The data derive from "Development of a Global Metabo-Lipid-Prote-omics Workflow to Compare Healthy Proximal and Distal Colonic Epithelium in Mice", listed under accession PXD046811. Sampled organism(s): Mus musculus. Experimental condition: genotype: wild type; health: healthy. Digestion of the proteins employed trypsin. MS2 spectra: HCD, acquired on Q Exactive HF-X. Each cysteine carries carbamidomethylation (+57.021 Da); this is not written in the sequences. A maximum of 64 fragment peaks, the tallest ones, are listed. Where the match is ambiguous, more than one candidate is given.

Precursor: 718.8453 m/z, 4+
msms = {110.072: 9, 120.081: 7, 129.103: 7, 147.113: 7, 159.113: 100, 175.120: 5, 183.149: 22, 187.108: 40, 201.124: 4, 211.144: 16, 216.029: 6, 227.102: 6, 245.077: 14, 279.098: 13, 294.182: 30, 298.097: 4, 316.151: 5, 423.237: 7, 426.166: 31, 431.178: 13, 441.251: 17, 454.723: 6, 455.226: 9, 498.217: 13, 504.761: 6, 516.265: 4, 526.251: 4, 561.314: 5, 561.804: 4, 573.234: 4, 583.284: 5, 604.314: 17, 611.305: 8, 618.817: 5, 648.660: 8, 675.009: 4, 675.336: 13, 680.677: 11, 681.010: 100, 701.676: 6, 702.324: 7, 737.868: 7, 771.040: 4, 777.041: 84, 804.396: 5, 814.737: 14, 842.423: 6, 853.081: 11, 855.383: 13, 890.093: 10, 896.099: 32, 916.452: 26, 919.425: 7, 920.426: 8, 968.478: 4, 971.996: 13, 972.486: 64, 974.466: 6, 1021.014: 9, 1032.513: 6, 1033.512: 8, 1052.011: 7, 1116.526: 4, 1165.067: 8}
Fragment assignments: {"y1 +R": 175.120, "y3 +FT": 423.237, "y7": 855.383, "y8 +L": 968.478, "y15(2+)": 916.452, "y15(3+)": 611.305, "y18(2+) +GVD": 1052.011, "y18(3+)": 701.676, "y19(2+) +E": 1116.526, "y20(2+) +P": 1165.067, "y20(3+)": 777.041, "y21(3+) +L": 814.737, "y22(3+) +D": 853.081, "y23(3+) +E": 896.099, "b2 +SV": 187.108, "b3 +E": 316.151, "b4 +D": 431.178, "b5-H2O": 526.251, "a2": 159.113, "internal-LP-CO": 183.149, "internal-LS": 201.124, "internal-LP": 211.144, "internal-PE": 227.102, "internal-ED": 245.077, "internal-PEGVD": 498.217, "immonium H": 110.072, "immonium F": 120.081}
Peptide call: SVEDLPEGVDPSRKEEHLSTEDFTR
Probability correct: 0.90
Calculated mass: 2871.3523 Da | Error: -0.1 ppm | Backbone bonds with an ion: 11 of 24 | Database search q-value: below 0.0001 | Protein's organism: Mus musculus | Measured neutral mass: 2871.352 Da | Order not shown by the fragments: S1-V2, G8-D10, P11-H17, S19-D22, F23-T24